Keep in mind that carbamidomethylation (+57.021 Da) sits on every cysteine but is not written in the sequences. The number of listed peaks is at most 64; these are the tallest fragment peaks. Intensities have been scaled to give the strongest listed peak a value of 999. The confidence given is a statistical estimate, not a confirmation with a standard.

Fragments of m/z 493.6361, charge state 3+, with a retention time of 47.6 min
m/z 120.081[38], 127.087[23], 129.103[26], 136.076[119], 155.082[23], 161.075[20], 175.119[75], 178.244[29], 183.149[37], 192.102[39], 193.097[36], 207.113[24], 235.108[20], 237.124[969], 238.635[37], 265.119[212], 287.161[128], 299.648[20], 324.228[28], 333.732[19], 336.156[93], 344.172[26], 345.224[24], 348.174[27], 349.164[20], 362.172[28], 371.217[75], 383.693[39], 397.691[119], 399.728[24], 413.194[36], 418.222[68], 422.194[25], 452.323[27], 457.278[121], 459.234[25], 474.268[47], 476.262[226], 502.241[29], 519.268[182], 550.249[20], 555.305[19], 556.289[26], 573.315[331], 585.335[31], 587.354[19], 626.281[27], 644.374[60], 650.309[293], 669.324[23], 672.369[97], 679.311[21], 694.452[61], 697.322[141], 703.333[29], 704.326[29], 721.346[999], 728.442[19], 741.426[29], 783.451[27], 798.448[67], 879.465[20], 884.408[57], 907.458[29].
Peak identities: y5 at 457.278, y7 +GA at 585.335, y8 +S at 672.369, b6 at 694.452, y1-H2O at 129.103
Peptide call: LEKPLLISGAPGVGK
Match confidence: 90%
Elemental formula: C68H119N17O19
Calculated mass: 1477.8868 Da
Precursor error: -0.2 ppm
Bonds covered: 4 of 14
Precursor neutral mass: 1477.886 Da
Likely also present: TYAMTGWR, charge 2, m/z 493.23; its peaks: y1 at 175.119, b2 at 265.119, b3 at 336.156, y3 at 418.222, y4 at 519.268, y5 at 650.309, y6 at 721.346, y7 at 884.408

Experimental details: Taxon: Moorella thermoacetica ATCC 39073. Sample details: strain: ATCC 39073. The enzyme used for digestion was trypsin. Tandem mass spectra were obtained on Orbitrap Fusion Lumos by means of HCD fragmentation.